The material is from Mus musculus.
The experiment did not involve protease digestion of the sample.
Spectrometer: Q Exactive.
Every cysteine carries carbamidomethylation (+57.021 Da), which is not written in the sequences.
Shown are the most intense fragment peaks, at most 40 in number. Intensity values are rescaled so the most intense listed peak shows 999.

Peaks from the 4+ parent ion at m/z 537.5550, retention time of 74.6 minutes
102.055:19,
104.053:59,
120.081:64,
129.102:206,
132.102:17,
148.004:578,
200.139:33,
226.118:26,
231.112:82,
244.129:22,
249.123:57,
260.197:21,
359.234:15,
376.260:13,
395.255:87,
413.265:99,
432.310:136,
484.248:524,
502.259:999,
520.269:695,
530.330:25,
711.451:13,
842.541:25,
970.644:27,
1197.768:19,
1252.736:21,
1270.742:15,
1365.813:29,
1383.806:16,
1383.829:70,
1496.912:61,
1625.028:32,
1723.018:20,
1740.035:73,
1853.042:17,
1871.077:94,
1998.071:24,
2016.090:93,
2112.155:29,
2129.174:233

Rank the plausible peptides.
EFMDKLGENLKAKLAQAKL
Conf.: confident

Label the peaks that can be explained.
102.055 a1; 104.053 immonium M; 120.081 immonium F; 132.102 y1; 200.139 internal KA; 244.129 internal DK; 249.123 a2; 260.197 y2; 413.265 y8-NH3 2+; 502.259 b13 3+; 530.330 y5; 842.541 y8; 970.644 y9; 1197.768 y11; 1365.813 y13-H2O; 1383.829 y13; 1496.912 y14; 1723.018 y16-NH3; 1740.035 y16; 1871.077 y17; 1998.071 b18-H2O; 2016.090 b18

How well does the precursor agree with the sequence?
Calculated m/z: 537.5528; error: +4.1 ppm.

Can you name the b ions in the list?
b13 and b18.

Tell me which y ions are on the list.
y1, y2, y5, y8, y9, y11, y13, y14, y16 and y17.